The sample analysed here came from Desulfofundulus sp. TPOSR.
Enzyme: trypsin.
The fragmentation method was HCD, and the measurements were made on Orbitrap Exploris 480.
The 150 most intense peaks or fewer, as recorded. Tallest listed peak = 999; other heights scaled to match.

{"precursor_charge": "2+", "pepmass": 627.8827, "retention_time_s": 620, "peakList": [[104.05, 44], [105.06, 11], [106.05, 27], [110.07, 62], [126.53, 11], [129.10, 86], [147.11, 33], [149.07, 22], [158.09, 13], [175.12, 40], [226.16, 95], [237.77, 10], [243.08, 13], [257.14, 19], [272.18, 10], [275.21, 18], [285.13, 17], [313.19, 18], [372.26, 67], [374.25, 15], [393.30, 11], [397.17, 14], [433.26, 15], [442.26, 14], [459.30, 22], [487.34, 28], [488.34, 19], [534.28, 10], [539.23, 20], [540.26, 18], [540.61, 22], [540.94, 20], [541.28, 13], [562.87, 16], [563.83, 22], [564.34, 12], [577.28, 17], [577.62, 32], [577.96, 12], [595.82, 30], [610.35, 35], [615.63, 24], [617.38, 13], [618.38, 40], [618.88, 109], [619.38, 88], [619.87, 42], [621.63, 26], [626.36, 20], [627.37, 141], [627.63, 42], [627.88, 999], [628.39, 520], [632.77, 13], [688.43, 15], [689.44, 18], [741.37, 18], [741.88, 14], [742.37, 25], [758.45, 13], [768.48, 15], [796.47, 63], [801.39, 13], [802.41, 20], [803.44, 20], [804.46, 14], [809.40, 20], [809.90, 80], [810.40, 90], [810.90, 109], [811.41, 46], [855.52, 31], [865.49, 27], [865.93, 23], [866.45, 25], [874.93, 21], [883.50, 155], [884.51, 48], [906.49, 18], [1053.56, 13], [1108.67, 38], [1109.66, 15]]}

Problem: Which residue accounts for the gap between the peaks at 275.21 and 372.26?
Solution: The spacing comes out at 97.05. That corresponds to proline (P), residue mass 97.05.

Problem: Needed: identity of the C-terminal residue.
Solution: K, that is, lysine.

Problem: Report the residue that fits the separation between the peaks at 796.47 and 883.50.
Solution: That is a gap of 87.03, so it matches serine (S) (residue mass 87.03).

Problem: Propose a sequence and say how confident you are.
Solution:
  QRVLEAVSPKK (prob. 0.95)

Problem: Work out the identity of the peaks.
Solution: 129.10 (y1-H2O) | 147.11 (y1) | 275.21 (y2) | 313.19 (int. SPK) | 372.26 (y3) | 433.26 (b8-H2O++) | 442.26 (b8++) | 459.30 (y4) | 618.88 (parent-H2O++) | 619.38 (parent-H2O++ isotope) | 627.88 (parent++) | 628.39 (parent++ isotope) | 758.45 (y7) | 768.48 (a7) | 796.47 (b7) | 855.52 (a8) | 865.49 (b8-H2O) | 883.50 (b8) | 884.51 (b8 isotope) | 1108.67 (b10) | 1109.66 (b10 isotope)

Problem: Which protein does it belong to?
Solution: Bifunctional protein FolD (folD, A0A6N7IPW8, Desulfofundulus thermobenzoicus), residues 107 to 117 (other genes whose proteins hold it: 1).

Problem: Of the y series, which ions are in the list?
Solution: y1, y2, y3, y4 and y7.

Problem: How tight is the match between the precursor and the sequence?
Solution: The computed m/z is 627.8801; the error is therefore +4.2 ppm.